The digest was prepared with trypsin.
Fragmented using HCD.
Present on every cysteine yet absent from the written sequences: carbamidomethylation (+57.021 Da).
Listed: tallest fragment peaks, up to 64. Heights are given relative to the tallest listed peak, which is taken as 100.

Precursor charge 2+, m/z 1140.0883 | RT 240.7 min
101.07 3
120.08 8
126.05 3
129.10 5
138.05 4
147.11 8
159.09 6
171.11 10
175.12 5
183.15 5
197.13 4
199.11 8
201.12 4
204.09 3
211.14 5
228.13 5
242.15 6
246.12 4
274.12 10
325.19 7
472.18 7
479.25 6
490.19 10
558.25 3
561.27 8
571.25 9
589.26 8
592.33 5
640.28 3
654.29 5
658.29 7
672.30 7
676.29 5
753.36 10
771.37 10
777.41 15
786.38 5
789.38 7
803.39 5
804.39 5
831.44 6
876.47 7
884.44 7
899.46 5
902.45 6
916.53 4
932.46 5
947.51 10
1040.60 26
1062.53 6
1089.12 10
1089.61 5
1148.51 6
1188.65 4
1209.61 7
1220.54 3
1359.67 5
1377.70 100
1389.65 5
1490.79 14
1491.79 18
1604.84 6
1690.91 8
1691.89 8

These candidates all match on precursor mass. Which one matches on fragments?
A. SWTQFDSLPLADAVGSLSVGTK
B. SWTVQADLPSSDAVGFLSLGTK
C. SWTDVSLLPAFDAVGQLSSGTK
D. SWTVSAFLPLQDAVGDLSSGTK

Candidate C: SWTDVSLLPAFDAVGQLSSGTK. The number of matched b and y ions is 2 for A, 3 for B, 17 for C and 5 for D.

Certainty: 0.99
Interpreted peaks: y14 (1377.70) | y15 iso1 (1491.79) | y8 (777.41) | y15 (1490.79) | b7-H2O (771.37) | int. AV (171.11) | b2 (274.12) | b4 (490.19) | y10 (947.51) | b5-H2O (571.25) | y1 (147.11) | F immonium (120.08) | b5 (589.26) | y17 (1690.91) | a5 (561.27) | b7 (789.38) | b8-H2O (884.44) | b4-H2O (472.18) | y9 (876.47) | y12 (1209.61) | b6-H2O (658.29) | W immonium (159.09) | y5 (479.25) | int. QL (242.15) | y11 (1062.53) | b8 (902.45) | b6 (676.29) | int. AVG (228.13) | int. LP (211.14) | y14-H2O (1359.67) | y6 (592.33) | int. LP-CO (183.15) | y1-H2O (129.10) | a2 (246.12) | int. SL (201.12) | Q immonium (101.07)